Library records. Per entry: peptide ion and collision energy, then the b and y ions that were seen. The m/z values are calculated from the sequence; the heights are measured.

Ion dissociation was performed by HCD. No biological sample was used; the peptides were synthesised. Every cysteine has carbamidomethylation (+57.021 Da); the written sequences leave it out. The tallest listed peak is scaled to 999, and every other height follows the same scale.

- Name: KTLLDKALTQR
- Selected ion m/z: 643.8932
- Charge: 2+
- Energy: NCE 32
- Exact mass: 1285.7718
Product m/z	RA	label
175.119	729	y1
230.150	100	b2
303.178	50	y2
343.234	120	b3
404.225	160	y3
416.238	70	y7^2
456.318	100	b4
472.780	220	y8^2
517.309	160	y4
529.322	390	y9^2
571.345	310	b5
579.846	679	y10^2
588.346	609	y5
699.440	100	b6
716.441	649	y6
831.468	999	y7
944.552	769	y8
1057.636	549	y9
1158.684	460	y10
//

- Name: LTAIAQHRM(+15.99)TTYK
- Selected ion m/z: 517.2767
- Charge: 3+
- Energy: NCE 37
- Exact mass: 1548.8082
Product m/z	RA	label
147.113	861	y1
215.139	775	b2
286.176	310	b3
310.176	551	y2
411.224	276	y3
476.737	103	y7^2
512.271	121	y4
540.766	86	y8^2
576.285	844	y9^2
632.827	603	y10^2
668.346	999	y11^2
718.869	586	y12^2
815.408	103	y6
952.467	293	y7
1080.526	138	y8
//

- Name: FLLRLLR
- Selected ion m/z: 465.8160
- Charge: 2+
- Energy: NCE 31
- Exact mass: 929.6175
Product m/z	RA	label
175.119	999	y1
261.160	492	b2
288.203	104	y2
322.218	15	b5^2
335.740	134	y5^2
374.244	75	b3
392.282	134	y6^2
401.287	239	y3
530.345	194	b4
557.388	45	y4
643.429	209	b5
670.472	75	y5
756.513	552	b6
//

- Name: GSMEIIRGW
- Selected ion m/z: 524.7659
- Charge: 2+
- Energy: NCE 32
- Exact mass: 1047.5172
Product m/z	RA	label
145.061	60	b2
205.097	200	y1
262.119	90	y2
276.101	30	b3
405.144	110	b4
418.220	280	y3
518.228	30	b5
531.304	669	y4
644.388	989	y5
773.430	999	y6
787.413	70	b7
844.435	70	b8
904.471	180	y7
//

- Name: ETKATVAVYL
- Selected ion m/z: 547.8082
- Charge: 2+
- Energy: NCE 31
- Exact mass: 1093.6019
Product m/z	RA	label
132.102	170	y1
295.165	999	y2
351.195	60	b7^2
400.729	30	b8^2
430.230	40	b4
531.277	30	b5
630.346	70	b6
701.383	290	b7
800.451	519	b8
963.515	70	b9
//

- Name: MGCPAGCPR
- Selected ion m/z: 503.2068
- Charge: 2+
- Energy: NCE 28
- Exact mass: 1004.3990
Product m/z	RA	label
189.069	30	b2
272.172	20	y2
329.160	160	y6^2
349.100	360	b3
409.176	200	y7^2
432.202	10	y3
489.224	80	y4
560.261	70	y5
657.314	999	y6
817.344	30	y7
874.366	80	y8
//

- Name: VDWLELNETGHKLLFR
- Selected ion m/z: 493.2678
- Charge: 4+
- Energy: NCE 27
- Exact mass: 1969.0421
Product m/z	RA	label
175.119	90	y1
215.103	190	b2
322.187	90	y2
401.182	350	b3
435.271	180	y3
443.254	80	y11^3
486.268	80	y12^3
514.266	210	b4
548.355	100	y4
585.990	60	y14^3
607.836	999	y10^2
624.332	40	y15^3
643.309	300	b5
664.378	869	y11^2
728.899	749	y12^2
785.441	799	y13^2
//

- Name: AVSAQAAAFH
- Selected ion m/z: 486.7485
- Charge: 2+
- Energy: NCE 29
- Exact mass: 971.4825
Product m/z	RA	label
156.077	999	y1
171.113	170	b2
258.145	270	b3
303.145	170	y2
322.661	60	y6^2
329.182	80	b4
358.180	50	y7^2
374.182	110	y3
445.219	180	y4
516.257	270	y5
644.315	150	y6
715.352	400	y7
802.384	150	y8
817.420	30	b9
//

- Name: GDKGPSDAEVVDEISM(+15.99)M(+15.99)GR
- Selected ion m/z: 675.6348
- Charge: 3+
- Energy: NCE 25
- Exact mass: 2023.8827
Product m/z	RA	label
175.119	30	y1
232.140	80	y2
263.609	10	y4^2
301.151	20	b3
307.125	90	y5^2
363.667	100	y6^2
364.664	30	b8^2
379.176	100	y3
428.189	30	y7^2
429.185	140	b9^2
478.720	210	b10^2
485.702	60	y8^2
526.211	170	y4
528.254	60	b11^2
535.236	80	y9^2
542.257	30	b6
584.770	20	y10^2
585.767	130	b12^2
613.243	999	y5
650.289	170	b13^2
657.284	90	b7
706.831	30	b14^2
726.327	350	y6
728.321	90	b8
750.347	20	b15^2
855.370	200	y7
857.364	490	b9
956.432	500	b10
970.397	559	y8
1055.500	130	b11
1069.465	180	y9
1168.534	20	y10
1170.527	80	b12
1299.570	160	b13
1412.654	20	b14
//

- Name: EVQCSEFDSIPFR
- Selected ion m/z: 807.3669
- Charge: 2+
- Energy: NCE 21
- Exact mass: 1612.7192
Product m/z	RA	label
175.119	30	y1
229.118	30	b2
322.187	20	y2
357.177	80	b3
419.240	999	y3
517.208	30	b4
532.324	50	y4
604.240	20	b5
619.356	70	y5
629.282	20	y10^2
693.311	320	y11^2
733.282	40	b6
734.383	100	y6
880.351	30	b7
881.452	150	y7
995.378	40	b8
1010.494	90	y8
1082.410	40	b9
1097.526	140	y9
1195.494	110	b10
1257.557	150	y10
1385.615	20	y11
//

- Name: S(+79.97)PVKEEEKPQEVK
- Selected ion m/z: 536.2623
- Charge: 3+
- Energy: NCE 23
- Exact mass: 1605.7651
Product m/z	RA	label
147.113	180	y1
246.181	979	y2
265.058	70	b2
300.671	100	y5^2
364.127	90	b3
364.719	130	y6^2
429.240	579	y7^2
492.222	70	b4
493.761	100	y8^2
558.283	110	y9^2
600.335	579	y5
622.330	360	y10^2
671.864	150	y11^2
681.303	999	b11^2
730.837	150	b12^2
750.307	220	b6
879.350	90	b7
//

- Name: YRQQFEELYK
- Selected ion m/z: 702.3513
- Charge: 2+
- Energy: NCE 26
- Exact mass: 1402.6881
Product m/z	RA	label
147.113	539	y1
310.176	819	y2
320.172	90	b2
423.260	270	y3
426.704	20	b6^2
448.230	20	b3
491.225	220	b7^2
547.767	210	b8^2
552.303	240	y4
576.289	80	b4
620.820	30	y9^2
629.299	70	b9^2
681.345	90	y5
723.357	90	b5
828.414	80	y6
852.400	310	b6
956.472	20	y7
981.442	669	b7
1084.531	80	y8
1094.526	999	b8
1257.590	629	b9
//

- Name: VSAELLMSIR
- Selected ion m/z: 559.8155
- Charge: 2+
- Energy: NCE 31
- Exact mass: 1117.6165
Product m/z	RA	label
175.119	166	y1
187.108	307	b2
258.145	51	b3
288.203	51	y2
366.725	13	y6^2
375.235	282	y3
387.187	128	b4
500.271	64	b5
506.276	717	y4
613.356	26	b6
619.360	999	y5
732.444	845	y6
861.486	602	y7
932.523	884	y8
1019.555	768	y9
//